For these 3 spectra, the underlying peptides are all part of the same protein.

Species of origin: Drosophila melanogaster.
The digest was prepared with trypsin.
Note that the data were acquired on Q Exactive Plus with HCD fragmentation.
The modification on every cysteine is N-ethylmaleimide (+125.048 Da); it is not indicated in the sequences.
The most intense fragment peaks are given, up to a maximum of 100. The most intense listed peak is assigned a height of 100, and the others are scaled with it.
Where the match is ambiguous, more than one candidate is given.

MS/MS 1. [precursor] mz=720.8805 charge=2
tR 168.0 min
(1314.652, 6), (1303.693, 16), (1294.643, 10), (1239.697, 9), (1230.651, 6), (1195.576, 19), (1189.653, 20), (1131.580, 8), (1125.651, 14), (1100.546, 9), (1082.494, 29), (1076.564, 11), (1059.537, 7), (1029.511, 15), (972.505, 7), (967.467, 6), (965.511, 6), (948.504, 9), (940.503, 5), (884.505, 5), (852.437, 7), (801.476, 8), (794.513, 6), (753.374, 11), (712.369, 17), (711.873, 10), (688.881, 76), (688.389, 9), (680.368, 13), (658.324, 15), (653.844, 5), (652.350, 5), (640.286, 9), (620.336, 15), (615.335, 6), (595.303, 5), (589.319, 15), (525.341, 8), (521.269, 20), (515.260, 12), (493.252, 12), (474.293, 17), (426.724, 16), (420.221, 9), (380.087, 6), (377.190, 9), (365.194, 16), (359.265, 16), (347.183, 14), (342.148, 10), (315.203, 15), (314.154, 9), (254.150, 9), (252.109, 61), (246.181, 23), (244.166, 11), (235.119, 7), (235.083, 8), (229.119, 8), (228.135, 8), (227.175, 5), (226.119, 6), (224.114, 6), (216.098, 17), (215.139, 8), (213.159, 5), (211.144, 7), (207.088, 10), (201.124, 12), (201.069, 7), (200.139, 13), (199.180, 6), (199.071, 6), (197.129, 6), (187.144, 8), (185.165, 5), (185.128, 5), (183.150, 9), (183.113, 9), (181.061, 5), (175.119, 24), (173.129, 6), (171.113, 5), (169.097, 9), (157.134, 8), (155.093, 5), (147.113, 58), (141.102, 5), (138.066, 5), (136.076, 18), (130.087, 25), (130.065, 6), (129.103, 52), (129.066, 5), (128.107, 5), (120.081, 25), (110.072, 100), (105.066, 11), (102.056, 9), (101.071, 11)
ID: HNLQM[Oxidation]LVDDLVK
Probability: 0.99
What each peak is:
- 101.071: Q immonium
- 110.072: H immonium
- 129.103: y1-H2O
- 130.087: y1-NH3
- 147.113: y1
- 185.165: int. LV-CO
- 200.139: int. NL-CO
- 201.124: int. DL-CO
- 213.159: int. LV
- 224.114: a2
- 228.135: int. NL
- 229.119: int. DL
- 235.083: b2-NH3
- 246.181: y2
- 252.109: b2
- 347.183: b3-H2O
- 359.265: y3
- 365.194: b3
- 377.190: b6²⁺
- 426.724: b7²⁺
- 474.293: y4
- 493.252: b4
- 589.319: y5
- 640.286: b5
- 652.350: y11²⁺
- 688.389: y6
- 688.881: p-CH4SO²⁺
- 711.873: p-H2O²⁺
- 712.369: p-NH3²⁺
- 753.374: b6
- 801.476: y7
- 852.437: b7
- 884.505: y8-CH4SO
- 948.504: y8
- 967.467: b8
- 1059.537: y9-NH3
- 1076.564: y9
- 1082.494: b9
- 1125.651: y10-CH4SO
- 1131.580: b10-CH4SO
- 1189.653: y10
- 1195.576: b10
- 1230.651: b11-CH4SO
- 1239.697: y11-CH4SO
- 1294.643: b11
- 1303.693: y11

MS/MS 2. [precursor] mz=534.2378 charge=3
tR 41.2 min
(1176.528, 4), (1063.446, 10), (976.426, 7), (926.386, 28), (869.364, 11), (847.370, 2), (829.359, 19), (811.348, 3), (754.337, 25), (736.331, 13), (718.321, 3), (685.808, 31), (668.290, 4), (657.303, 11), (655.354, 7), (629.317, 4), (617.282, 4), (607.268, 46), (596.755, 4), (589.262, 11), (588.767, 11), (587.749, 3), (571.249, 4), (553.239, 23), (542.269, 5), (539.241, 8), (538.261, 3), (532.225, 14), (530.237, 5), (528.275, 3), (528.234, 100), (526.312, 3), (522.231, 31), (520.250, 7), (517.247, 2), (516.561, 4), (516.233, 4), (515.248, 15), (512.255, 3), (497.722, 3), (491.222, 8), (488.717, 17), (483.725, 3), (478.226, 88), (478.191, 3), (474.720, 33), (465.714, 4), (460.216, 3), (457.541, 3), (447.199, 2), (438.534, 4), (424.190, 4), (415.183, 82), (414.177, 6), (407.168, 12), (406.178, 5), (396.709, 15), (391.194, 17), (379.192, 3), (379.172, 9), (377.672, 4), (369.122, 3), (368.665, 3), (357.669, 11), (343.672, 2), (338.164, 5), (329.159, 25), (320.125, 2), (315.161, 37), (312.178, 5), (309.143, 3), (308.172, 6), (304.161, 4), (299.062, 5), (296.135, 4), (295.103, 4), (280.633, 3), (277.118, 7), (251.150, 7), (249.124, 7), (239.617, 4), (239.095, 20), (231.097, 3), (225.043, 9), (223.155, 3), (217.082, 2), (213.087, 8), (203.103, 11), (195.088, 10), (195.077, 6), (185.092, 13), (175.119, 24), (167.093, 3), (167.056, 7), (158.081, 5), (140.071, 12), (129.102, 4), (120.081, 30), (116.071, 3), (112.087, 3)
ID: ETGHLHGDFESSER
Probability: 0.99
What each peak is:
- 112.087: R-NH3 immonium
- 120.081: F immonium
- 167.093: int. GH-CO
- 175.119: y1
- 195.088: int. GH
- 203.103: a2
- 213.087: b2-H2O
- 217.082: int. ES
- 223.155: int. HL-CO
- 231.097: b2
- 239.617: y4²⁺
- 249.124: int. FE-CO
- 251.150: int. HL
- 277.118: int. FE
- 296.135: int. TGH
- 304.161: y2
- 308.172: int. GHL
- 320.125: int. GDF
- 329.159: b6-H2O²⁺
- 338.164: b6²⁺
- 357.669: b7-H2O²⁺
- 368.665: y6-H2O²⁺
- 377.672: y6²⁺
- 391.194: y3
- 407.168: b4-H2O
- 415.183: b8-H2O²⁺
- 424.190: b8²⁺
- 438.534: y11³⁺
- 457.541: y12³⁺
- 460.216: y4-H2O
- 478.226: y4
- 488.717: b9-H2O²⁺
- 491.222: y13³⁺
- 497.722: b9²⁺
- 520.250: b5-H2O
- 528.234: p-H2O³⁺
- 532.225: y9²⁺
- 538.261: b5
- 553.239: b10-H2O²⁺
- 588.767: y10²⁺
- 589.262: y5-H2O
- 596.755: b11-H2O²⁺
- 607.268: y5
- 657.303: y11²⁺
- 685.808: y12²⁺
- 736.331: y13²⁺
- 754.337: y6
- 829.359: b8-H2O
- 847.370: b8
- 869.364: y7
- 926.386: y8
- 976.426: b9-H2O
- 1063.446: y9
- 1176.528: y10

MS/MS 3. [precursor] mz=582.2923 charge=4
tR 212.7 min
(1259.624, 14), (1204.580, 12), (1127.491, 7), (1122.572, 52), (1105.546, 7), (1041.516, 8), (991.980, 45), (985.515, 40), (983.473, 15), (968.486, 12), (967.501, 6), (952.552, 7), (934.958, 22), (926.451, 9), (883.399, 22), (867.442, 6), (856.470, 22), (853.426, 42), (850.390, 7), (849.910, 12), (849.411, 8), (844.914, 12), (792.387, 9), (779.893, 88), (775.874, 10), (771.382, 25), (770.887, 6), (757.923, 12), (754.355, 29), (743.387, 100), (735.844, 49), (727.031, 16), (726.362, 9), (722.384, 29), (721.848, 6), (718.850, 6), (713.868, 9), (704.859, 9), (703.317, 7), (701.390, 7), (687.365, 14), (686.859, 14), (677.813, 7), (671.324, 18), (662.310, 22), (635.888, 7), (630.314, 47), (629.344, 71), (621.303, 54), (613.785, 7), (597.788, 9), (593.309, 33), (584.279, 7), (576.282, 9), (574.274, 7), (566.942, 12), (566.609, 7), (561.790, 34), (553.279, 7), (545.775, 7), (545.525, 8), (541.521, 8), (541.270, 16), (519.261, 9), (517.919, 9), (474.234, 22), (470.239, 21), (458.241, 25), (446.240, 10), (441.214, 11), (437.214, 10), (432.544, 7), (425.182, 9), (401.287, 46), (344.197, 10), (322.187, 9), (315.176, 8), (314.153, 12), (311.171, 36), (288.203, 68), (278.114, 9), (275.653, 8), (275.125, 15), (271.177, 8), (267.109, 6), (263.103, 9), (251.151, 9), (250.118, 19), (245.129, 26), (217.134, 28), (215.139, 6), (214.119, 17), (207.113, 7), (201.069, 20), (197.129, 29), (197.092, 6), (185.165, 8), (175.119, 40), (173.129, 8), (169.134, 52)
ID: FPVNYFDALHHEINCLLR
Probability: 0.99
What each peak is:
- 169.134: int. PV-CO
- 175.119: y1
- 197.129: int. PV
- 214.119: int. VN
- 217.134: a2
- 245.129: b2
- 250.118: int. NY-CO
- 251.151: int. LH
- 263.103: int. FD
- 267.109: int. HE
- 271.177: y2-NH3
- 275.125: int. HH
- 278.114: int. NY
- 288.203: y2
- 311.171: int. PVN
- 315.176: y4²⁺
- 322.187: int. ALH
- 344.197: b3
- 401.287: y3
- 425.182: int. NYF
- 437.214: int. DALH
- 441.214: b4-NH3
- 458.241: b4
- 474.234: int. PVNY
- 545.525: y17⁴⁺
- 545.775: y17⁴⁺ iso1
- 553.279: y8-NH3²⁺
- 561.790: y8²⁺
- 566.609: b14³⁺
- 566.942: b14³⁺ iso1
- 593.309: a5
- 621.303: b5
- 629.344: y4
- 630.314: y9²⁺
- 671.324: b11²⁺
- 686.859: y10²⁺
- 687.365: y10²⁺ iso1
- 713.868: y11-NH3²⁺
- 722.384: y11²⁺
- 726.362: y5-NH3
- 727.031: y17³⁺
- 735.844: b12²⁺
- 743.387: y5
- 770.887: y12-H2O²⁺
- 771.382: y12-NH3²⁺
- 779.893: y12²⁺
- 792.387: b13²⁺
- 844.914: y13-NH3²⁺
- 849.411: b14²⁺
- 849.910: b14²⁺ iso1
- 853.426: y13²⁺
- 856.470: y6
- 883.399: b7
- 926.451: y14-NH3²⁺
- 934.958: y14²⁺
- 967.501: y7-H2O
- 968.486: y7-NH3
- 983.473: y15-NH3²⁺
- 985.515: y7
- 991.980: y15²⁺
- 1041.516: y16²⁺
- 1105.546: y8-NH3
- 1122.572: y8
- 1204.580: b10
- 1259.624: y9

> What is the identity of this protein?
Nucleoporin Nup188 (Nup188, A0A0B4K859).